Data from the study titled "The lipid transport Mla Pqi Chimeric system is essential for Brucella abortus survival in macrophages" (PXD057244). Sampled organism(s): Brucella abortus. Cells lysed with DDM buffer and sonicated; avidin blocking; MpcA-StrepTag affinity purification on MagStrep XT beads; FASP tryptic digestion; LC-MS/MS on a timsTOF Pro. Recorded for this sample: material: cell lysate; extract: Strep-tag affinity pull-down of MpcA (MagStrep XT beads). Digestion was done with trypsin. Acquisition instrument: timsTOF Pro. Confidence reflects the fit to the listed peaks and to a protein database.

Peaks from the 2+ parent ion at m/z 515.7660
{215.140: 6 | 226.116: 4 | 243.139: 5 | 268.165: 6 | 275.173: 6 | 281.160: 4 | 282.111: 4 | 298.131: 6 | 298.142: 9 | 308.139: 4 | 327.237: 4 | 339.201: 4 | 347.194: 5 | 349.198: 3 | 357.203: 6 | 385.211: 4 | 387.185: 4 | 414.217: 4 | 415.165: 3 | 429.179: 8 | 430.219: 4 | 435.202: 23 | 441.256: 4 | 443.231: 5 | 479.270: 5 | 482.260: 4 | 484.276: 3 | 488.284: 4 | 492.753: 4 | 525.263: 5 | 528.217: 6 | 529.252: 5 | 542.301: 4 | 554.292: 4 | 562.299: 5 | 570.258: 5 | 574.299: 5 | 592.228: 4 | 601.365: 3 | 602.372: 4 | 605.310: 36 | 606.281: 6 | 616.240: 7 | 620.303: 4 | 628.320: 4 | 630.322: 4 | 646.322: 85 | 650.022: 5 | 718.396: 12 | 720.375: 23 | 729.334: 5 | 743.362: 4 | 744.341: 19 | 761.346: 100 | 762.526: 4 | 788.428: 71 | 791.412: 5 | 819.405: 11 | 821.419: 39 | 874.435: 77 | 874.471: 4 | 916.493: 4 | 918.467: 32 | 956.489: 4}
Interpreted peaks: int. PAE at 298.142, y3 at 347.194, b4 at 385.211, int. DMPA at 415.165, int. MPAE at 429.179, y6-H2O at 628.320, y6 at 646.322, y7 at 761.346, y8 at 874.435, y9-NH3 at 956.489
Candidate: GVLDMPAEAK 0.90
Modified residues: none
Theoretical neutral mass: 1029.5165 Da
Matched intensity: 39%
Cleavages seen: 4 of 9
Protein's organism: Brucella abortus
Neutral mass: 1029.517 Da
Order taken from the database: G1-V2, M5-A7, E8-K10
Looks chimeric with: LEALGIC(cam)GAK/2 at m/z 516.28, with y3 at 275.173, y4 at 435.202, b5 at 484.276, y6 at 605.310, y7 at 718.396, y9 at 918.467